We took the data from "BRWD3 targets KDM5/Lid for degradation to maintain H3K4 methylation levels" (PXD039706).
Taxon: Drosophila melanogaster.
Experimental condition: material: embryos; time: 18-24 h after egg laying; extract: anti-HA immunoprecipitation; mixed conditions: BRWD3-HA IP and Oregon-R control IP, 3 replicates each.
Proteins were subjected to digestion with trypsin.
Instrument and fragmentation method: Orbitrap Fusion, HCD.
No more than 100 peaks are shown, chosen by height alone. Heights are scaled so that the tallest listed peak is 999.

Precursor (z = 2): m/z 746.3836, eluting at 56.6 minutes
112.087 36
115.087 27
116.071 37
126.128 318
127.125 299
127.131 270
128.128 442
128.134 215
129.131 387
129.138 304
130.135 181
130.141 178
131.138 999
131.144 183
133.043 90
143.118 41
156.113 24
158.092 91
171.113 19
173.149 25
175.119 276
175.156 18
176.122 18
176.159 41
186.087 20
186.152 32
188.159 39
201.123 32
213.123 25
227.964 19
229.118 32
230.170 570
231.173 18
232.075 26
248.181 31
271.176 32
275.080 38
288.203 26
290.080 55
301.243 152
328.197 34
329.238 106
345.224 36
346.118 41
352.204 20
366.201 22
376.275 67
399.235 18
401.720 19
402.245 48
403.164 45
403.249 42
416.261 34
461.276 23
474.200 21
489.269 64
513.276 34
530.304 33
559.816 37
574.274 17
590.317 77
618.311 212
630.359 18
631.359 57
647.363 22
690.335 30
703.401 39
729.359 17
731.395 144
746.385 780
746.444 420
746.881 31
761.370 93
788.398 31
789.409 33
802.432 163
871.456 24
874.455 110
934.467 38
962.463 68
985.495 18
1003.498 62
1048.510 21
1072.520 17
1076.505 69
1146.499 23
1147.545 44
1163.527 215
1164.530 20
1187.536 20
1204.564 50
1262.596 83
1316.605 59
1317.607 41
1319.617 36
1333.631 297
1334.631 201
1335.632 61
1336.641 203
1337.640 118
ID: [TMT6plex]-VC[Carbamidomethyl]EIAC[Carbamidomethyl]NAGLR
Probability correct: 99%
Competing matches: none found
PTMs: a TMT 6/10/11-plex tag on the N-terminus, carbamidomethylation on C2 and carbamidomethylation on C6
Formula: C58[13C]4H107N18[15N]O19S2
Calculated mass: 1490.7537 Da
Share of listed intensity explained: 77%
Bonds covered: 10 of 10
Measured neutral mass: 1490.753 Da
Order not shown by the fragments: none
Annotation: reporter ion at 131.138, p^2 at 746.385, cleaved tag at 230.170, reporter ion at 128.128, reporter ion at 129.131, reporter ion at 126.128, reporter ion at 129.138, reporter ion at 127.125, y1 at 175.119, reporter ion at 127.131, reporter ion at 128.134, y10 at 1163.527, b3 at 618.311, reporter ion at 131.144, reporter ion at 130.135, reporter ion at 130.141, b5 at 802.432, a1 at 301.243, b4 at 731.395, y8 at 874.455, b1 at 329.238, y7 at 761.370, y1-NH3 at 158.092, imm C(cam) at 133.043, a3 at 590.317, b7 at 1076.505, b6 at 962.463, b2 at 489.269, y9 at 1003.498, int C[Carbamidomethyl]E at 290.080, b9 at 1204.564, int C[Carbamidomethyl]EI at 403.164, b8 at 1147.545, int GL-CO at 143.118, int AC[Carbamidomethyl]N at 346.118, a4 at 703.401, int C[Carbamidomethyl]N at 275.080, a6 at 934.467, y3 at 345.224, imm R-NH3 at 112.087, y4 at 416.261, y3-NH3 at 328.197, y5-NH3 at 513.276, y5 at 530.304, y2-NH3 at 271.176, p^2 13C at 746.881, y6 at 690.335, int AC[Carbamidomethyl] at 232.075, y2 at 288.203, a2 at 461.276, y10-NH3 at 1146.499, a7 at 1048.510, int C[Carbamidomethyl]EIA at 474.200, y10 13C at 1164.530, int NA at 186.087, b9-NH3 at 1187.536, int GL at 171.113, y1 13C at 176.122, y9-H2O at 985.495, y4-NH3 at 399.235, cleaved tag 13C at 231.173